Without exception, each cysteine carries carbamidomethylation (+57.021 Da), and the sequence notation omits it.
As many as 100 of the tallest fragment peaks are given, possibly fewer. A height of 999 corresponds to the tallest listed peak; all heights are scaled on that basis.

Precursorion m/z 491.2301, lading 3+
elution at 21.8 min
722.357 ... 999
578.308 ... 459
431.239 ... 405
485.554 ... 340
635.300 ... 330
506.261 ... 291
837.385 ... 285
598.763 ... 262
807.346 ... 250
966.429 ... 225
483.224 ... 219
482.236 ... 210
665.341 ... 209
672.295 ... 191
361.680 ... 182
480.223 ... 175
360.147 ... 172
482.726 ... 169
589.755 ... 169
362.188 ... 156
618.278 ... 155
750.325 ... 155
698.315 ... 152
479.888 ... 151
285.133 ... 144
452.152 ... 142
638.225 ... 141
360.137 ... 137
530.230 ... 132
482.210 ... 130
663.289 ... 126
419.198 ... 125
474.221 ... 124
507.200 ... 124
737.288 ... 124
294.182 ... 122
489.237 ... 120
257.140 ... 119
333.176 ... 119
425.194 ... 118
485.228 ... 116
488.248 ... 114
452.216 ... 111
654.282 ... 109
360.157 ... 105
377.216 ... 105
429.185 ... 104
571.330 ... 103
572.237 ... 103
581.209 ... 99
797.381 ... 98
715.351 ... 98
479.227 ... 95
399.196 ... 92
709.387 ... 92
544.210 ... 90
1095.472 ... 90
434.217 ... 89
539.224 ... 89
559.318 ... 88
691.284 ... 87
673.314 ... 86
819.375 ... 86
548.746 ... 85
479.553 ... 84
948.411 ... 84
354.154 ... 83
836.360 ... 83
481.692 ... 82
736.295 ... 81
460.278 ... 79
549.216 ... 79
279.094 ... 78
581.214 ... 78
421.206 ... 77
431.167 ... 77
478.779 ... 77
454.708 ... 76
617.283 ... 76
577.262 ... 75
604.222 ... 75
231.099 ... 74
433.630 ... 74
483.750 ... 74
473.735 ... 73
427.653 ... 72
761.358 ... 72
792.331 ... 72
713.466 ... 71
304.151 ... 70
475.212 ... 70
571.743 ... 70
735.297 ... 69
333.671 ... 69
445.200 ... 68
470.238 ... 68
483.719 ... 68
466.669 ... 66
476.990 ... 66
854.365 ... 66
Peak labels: {"y2": 294.182, "y3": 431.239, "y4": 578.308, "y5": 665.341, "y5 2+": 333.176, "y6": 722.357, "y6 2+": 361.680, "y7": 837.385, "y7 2+": 419.198, "y8": 966.429, "y8 2+": 483.719, "y9": 1095.472, "y10 2+": 598.763, "y11 2+": 672.295, "b3": 377.216, "b4": 506.261, "b5": 635.300, "b6": 750.325, "b7": 807.346, "b10 2+": 589.755, "b11 2+": 663.289, "y7-H2O": 819.375, "y8-H2O": 948.411, "y8-NH3 2+": 475.212, "b4-H2O": 488.248, "b4-NH3": 489.237, "b5-H2O": 617.283, "b5-NH3": 618.278, "b11-H2O 2+": 654.282, "p-H2O 3+": 485.228, "p-NH3 3+": 485.554, "int. FH-CO": 257.140, "int. FH": 285.133, "int. TEE": 360.137, "int. GSFH": 429.185}
ID: KFTEEDGSFHFK (almost certain, 99%)
Modified residues: none | Elemental formula: C68H94N16O21 | Monoisotopic mass: 1470.6779 Da | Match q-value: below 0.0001 | Measured neutral mass: 1470.668 Da | Order not fixed by the main ion series: none

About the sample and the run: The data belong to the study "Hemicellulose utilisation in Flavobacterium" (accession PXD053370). Species sampled: Flavobacterium sp. F52. The proteins had been digested by trypsin. What were the spectra measured on? Orbitrap Fusion.